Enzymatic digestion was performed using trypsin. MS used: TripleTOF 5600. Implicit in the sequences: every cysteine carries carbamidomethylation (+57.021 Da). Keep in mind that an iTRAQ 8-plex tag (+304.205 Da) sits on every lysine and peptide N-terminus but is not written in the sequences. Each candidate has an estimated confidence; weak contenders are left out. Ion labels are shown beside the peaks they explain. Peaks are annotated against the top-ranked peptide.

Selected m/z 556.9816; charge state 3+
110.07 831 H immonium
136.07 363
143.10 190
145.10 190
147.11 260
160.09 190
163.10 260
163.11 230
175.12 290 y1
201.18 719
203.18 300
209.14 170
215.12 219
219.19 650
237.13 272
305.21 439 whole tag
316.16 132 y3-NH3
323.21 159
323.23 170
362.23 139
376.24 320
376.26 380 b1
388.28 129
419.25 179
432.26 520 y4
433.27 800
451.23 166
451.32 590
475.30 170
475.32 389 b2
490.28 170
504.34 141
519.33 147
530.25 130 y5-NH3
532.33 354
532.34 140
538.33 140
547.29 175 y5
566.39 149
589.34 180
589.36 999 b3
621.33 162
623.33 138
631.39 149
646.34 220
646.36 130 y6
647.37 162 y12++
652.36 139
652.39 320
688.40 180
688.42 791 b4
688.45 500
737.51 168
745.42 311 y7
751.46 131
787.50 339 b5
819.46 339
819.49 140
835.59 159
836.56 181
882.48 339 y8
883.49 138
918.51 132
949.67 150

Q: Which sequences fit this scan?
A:
  AVNVVHVVDVTGR (confidence 99%)

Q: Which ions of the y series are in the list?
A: y1, y4, y5, y6, y7, y8 and y12.

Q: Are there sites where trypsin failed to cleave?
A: There are none.